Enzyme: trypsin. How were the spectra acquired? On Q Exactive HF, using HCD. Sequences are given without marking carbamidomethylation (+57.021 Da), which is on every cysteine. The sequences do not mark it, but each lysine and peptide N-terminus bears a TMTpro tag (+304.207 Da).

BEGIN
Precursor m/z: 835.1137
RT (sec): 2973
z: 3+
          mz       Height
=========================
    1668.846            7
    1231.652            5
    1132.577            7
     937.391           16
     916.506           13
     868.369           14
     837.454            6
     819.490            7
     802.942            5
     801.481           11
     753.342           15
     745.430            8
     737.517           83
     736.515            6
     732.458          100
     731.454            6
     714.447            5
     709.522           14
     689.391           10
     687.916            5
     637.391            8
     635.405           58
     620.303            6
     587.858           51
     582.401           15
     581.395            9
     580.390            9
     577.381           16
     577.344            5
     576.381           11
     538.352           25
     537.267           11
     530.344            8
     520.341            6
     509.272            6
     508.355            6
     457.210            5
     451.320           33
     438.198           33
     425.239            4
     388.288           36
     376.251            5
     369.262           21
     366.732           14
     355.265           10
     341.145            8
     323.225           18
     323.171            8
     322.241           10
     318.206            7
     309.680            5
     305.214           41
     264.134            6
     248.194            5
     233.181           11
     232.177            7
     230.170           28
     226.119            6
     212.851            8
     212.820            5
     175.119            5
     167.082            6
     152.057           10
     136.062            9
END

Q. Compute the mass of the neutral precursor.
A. The m/z less the proton mass (1.00728), all multiplied by 3, is 2502.319 Da.

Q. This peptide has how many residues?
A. Its length is 14 residues.

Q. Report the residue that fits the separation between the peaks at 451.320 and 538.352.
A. The peaks are 87.032 apart, matching serine (S) with residue mass 87.032.

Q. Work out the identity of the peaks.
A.
- 451.320: y_1 +K
- 538.352: y_2 +S
- 635.405: y_3 +P
- 318.206: y_3 2+
- 732.458: y_4 +P
- 366.732: y_4 2+
- 737.517: b_1 +K
- 369.262: b_1 2+
- 530.344: b_4 2+ +PPQ
- 587.858: b_5 2+ +D
- 637.391: b_6 2+ +V
- 687.916: b_7 2+ +T
- 745.430: b_8 2+ +D
- 802.942: b_9 2+ +D
- 520.341: y_2-H2O
- 714.447: y_4-H2O
- 801.481: y_5-H3PO4
- 916.506: y_6-H3PO4
- 1132.577: y_8-H3PO4
- 1231.652: y_9-H3PO4
- 1668.846: y_13-H3PO4
- 837.454: b_10-H3PO4 2+
- 709.522: a_1
- 226.119: PQ internal
- 323.171: PPQ internal
- 341.145: PQD internal
- 438.198: PPQD internal
- 537.267: PPQDV internal
- 305.214: intact tag

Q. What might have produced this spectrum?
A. KPPQDVTDDS[Phospho]PPSK, high

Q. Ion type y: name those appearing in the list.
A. y1, y2, y3 and y4.

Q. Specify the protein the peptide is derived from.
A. Msx2-interacting protein (Spen, Q62504), residues 1228 to 1241.

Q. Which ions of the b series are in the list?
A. b1, b4, b5, b6, b7, b8 and b9.